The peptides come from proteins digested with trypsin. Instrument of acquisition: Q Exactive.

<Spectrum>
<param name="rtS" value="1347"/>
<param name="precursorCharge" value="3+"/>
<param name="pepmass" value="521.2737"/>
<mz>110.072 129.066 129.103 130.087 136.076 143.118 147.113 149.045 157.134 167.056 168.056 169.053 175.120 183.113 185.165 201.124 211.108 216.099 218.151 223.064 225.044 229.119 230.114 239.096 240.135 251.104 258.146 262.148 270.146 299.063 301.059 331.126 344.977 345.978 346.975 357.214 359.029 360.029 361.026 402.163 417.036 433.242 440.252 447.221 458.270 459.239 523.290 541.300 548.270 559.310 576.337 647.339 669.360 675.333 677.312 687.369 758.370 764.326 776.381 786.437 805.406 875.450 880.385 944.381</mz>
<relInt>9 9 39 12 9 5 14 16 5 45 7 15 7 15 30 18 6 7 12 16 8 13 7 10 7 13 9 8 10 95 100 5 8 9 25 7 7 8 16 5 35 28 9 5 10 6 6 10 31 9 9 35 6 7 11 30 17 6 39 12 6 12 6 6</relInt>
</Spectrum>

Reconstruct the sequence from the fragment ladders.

The precursor appears at m/z 521.2737 with charge 3+; its neutral mass is 1560.799 Da.

y series | from C-terminus | start H2O + H+ (19.018):
y1 147.113: +128.095 = K
y2 218.151: +71.038 = A
y4 433.242: +215.091 = a gap that fits N + T, or Q + S (order open)
y5 548.270: +115.028 = D
y6 647.339: +99.069 = V
y7 776.381: +129.042 = E
y8 875.450: +99.069 = V
From the end of the y ladder to the whole peptide (MH+): 686.36 = a stretch of undetermined residues

The b series goes from the N-terminus, and its starting value is a proton (1.007):
b2 258.146: +257.139 = a gap that fits E + K, or R + T (order open)
b3 357.214: +99.068 = V
b5 559.310: +202.096 = a gap that fits A + M, or T + T (order open)
b6 687.369: +128.059 = Q
b7 786.437: +99.068 = V

What the steps support is (257.139 Da)V(202.096 Da)QVEVD(215.091 Da)AK; they leave the rest open.

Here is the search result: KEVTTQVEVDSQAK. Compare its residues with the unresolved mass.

The gap of 257.139 is KE, calculated 257.138.
The gap of 202.096 is TT, calculated 202.095.
The gap of 215.091 is SQ, calculated 215.091.
Total: 1560.800 Da calculated, 1560.799 Da from the precursor.

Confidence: secure
Marked peaks: y1-H2O 129.103, y1-NH3 130.087, y1 147.113, y2-NH3 201.124, y2 218.151, b2-H2O 240.135, b2 258.146, internal DSQ 331.126, b3 357.214, internal DSQA 402.163, y4 433.242, b4-H2O 440.252, b5-H2O 541.300, y5 548.270, b5 559.310, y6 647.339, b6-H2O 669.360, b6 687.369, y7-H2O 758.370, y7 776.381, b7 786.437, y8 875.450